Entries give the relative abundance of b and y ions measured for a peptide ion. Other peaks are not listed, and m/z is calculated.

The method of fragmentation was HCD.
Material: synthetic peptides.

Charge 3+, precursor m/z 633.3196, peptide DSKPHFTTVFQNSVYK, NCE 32
147.113(19%) = y1
203.066(12%) = b2
283.140(18%) = b5²⁺
310.176(48%) = y2
331.161(2%) = b3
356.674(14%) = b6²⁺
369.693(3%) = y6²⁺
407.198(22%) = b7²⁺
409.245(11%) = y3
428.214(1%) = b4
443.227(16%) = y7²⁺
457.722(19%) = b8²⁺
492.761(1%) = y8²⁺
496.277(17%) = y4
507.256(9%) = b9²⁺
543.285(1%) = y9²⁺
565.273(46%) = b5
580.790(5%) = b10²⁺
610.320(47%) = y5
644.820(5%) = b11²⁺
667.343(2%) = y11²⁺
701.841(3%) = b12²⁺
712.341(10%) = b6
735.872(4%) = y12²⁺
738.378(47%) = y6
745.357(3%) = b13²⁺
784.399(7%) = y13²⁺
813.389(7%) = b7
848.446(3%) = y14²⁺
885.446(100%) = y7
891.962(1%) = y15²⁺
914.437(13%) = b8
984.515(26%) = y8
1013.505(14%) = b9
1085.563(22%) = y9
1160.573(5%) = b10
1186.610(14%) = y10
1288.632(1%) = b11
1333.679(4%) = y11

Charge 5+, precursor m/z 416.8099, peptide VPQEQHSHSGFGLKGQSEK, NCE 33
147.113(46%) = y1
197.128(6%) = b2
276.155(11%) = y2
331.850(5%) = y9³⁺
338.685(14%) = y6²⁺
363.187(30%) = y3
423.738(31%) = y8²⁺
454.565(6%) = y13³⁺
491.246(11%) = y4
497.272(14%) = y9²⁺
500.251(14%) = y14³⁺
525.783(15%) = y10²⁺
548.267(100%) = y5
569.299(24%) = y11²⁺
585.952(8%) = y16³⁺
637.828(13%) = y12²⁺
676.362(29%) = y6
681.344(15%) = y13²⁺
749.873(10%) = y14²⁺
846.468(12%) = y8
1050.558(7%) = y10
1137.590(8%) = y11

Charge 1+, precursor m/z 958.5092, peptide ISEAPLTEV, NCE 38
118.086(4%) = y1
201.123(79%) = b2
247.129(33%) = y2
330.166(100%) = b3
348.177(73%) = y3
401.203(38%) = b4
461.261(11%) = y4
498.256(29%) = b5
558.313(81%) = y5
611.340(5%) = b6
629.350(6%) = y6

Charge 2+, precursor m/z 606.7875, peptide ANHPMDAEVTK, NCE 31
147.113(13%) = y1
186.087(2%) = b2
248.160(22%) = y2
323.146(46%) = b3
347.229(7%) = y3
433.677(1%) = b8²⁺
445.718(10%) = y8²⁺
476.271(3%) = y4
514.247(31%) = y9²⁺
547.309(10%) = y5
551.240(1%) = b5
571.269(4%) = y10²⁺
662.336(5%) = y6
666.266(4%) = b6
737.304(3%) = b7
793.376(9%) = y7
866.346(17%) = b8
890.429(100%) = y8
965.415(9%) = b9
1027.488(4%) = y9
1066.462(2%) = b10

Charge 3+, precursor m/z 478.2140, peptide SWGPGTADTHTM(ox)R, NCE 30
175.119(13%) = y1
212.105(9%) = y3²⁺
274.119(52%) = b2
322.154(9%) = y2
331.158(15%) = y5²⁺
423.202(13%) = y3
424.190(12%) = y7²⁺
474.714(13%) = y8²⁺
503.225(25%) = y9²⁺
551.751(44%) = y10²⁺
560.261(14%) = y4
580.262(100%) = y11²⁺
661.309(22%) = y5
776.336(22%) = y6
847.373(25%) = y7
948.420(6%) = y8
1005.442(19%) = y9

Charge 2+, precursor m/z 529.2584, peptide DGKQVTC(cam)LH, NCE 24
156.077(100%) = y1
269.161(6%) = y2
301.151(9%) = b3
429.209(14%) = b4
443.234(17%) = y7²⁺
471.745(41%) = y8²⁺
528.278(9%) = b5
530.239(25%) = y4
629.308(19%) = y5
757.366(19%) = y6
902.440(22%) = b8

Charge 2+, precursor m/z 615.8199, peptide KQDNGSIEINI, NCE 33
132.102(19%) = y1
246.145(57%) = y2
257.161(3%) = b2
315.646(3%) = b6²⁺
359.229(5%) = y3
372.188(10%) = b3
436.709(5%) = b8²⁺
486.231(4%) = b4
543.252(5%) = b5
630.284(28%) = b6
743.368(47%) = b7
872.411(100%) = b8
985.495(27%) = b9
1099.538(10%) = b10

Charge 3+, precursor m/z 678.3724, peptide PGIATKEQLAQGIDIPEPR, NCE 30
155.081(24%) = b2
175.119(13%) = y1
249.637(9%) = y4²⁺
268.166(14%) = b3
272.172(56%) = y2
306.179(3%) = y5²⁺
339.203(11%) = b4
401.214(3%) = y3
413.227(9%) = b8²⁺
440.250(8%) = b5
448.745(6%) = y8²⁺
469.769(4%) = b9²⁺
498.267(100%) = y4
505.287(7%) = b10²⁺
512.775(11%) = y9²⁺
548.293(3%) = y10²⁺
569.317(8%) = b11²⁺
597.828(11%) = b12²⁺
611.351(55%) = y5
654.370(10%) = b13²⁺
668.865(7%) = y12²⁺
711.883(20%) = b14²⁺
726.378(68%) = y6
825.446(13%) = b8
839.462(14%) = y7
883.476(9%) = y16²⁺
896.484(69%) = y8
938.531(7%) = b9
968.529(4%) = y18²⁺
1009.568(12%) = b10
1024.542(21%) = y9
1095.579(14%) = y10
1194.648(8%) = b12